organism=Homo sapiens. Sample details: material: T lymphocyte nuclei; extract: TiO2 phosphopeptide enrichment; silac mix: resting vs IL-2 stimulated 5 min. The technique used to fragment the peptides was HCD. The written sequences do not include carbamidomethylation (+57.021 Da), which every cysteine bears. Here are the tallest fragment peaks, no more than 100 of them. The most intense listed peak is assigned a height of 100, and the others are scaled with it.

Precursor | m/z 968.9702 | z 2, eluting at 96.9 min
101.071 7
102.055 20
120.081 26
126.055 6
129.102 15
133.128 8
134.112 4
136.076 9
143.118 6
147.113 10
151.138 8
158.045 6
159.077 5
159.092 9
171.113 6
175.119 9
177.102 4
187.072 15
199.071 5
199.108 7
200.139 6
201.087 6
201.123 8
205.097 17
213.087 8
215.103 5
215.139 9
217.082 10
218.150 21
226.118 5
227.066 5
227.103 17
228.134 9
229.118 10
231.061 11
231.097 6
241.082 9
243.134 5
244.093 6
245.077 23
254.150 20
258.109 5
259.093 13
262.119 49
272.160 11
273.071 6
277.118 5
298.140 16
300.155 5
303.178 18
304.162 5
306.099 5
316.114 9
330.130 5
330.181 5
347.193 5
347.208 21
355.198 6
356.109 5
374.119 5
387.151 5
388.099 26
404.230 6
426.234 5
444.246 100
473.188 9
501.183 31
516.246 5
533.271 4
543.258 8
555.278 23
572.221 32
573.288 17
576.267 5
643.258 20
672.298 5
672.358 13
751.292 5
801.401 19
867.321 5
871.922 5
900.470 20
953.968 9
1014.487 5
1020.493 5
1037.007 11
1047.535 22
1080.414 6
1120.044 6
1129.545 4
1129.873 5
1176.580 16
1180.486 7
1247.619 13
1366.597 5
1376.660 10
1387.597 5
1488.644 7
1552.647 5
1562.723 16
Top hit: FGGLGEEAEFVEVEPEAK, probability 90%
Elemental formula: C87H129N19O31
Monoisotopic mass: 1935.9102 Da
Precursor error: +8.1 ppm
Source protein: Sorting and assembly machinery component 50 homolog (SAMM50, Q9Y512)
Residues: 19-36
Organism: Homo sapiens
Stretches of unproven order: F1-G2, G5-E6
Explained peaks:
mz,ion
444.246,y4
262.119,b3
120.081,Imm-F
555.278,y5-H2O
1047.535,y9
218.150,y2
900.470,y8
102.055,Imm-E
801.401,y7
205.097,b2
573.288,y5
298.140,internal-PEA
1176.580,y10
1562.723,y14
129.102,y1-H2O
1247.619,y11
672.358,y6
147.113,y1
1376.660,y12
316.114,internal-GEE
228.134,internal-GGL
543.258,b6-H2O
201.123,y2-NH3
200.139,y2-H2O
426.234,y4-H2O
672.298,b7-H2O
387.151,internal-GEEA
330.130,internal-EEA
300.155,internal-LGE
347.193,y3
177.102,a2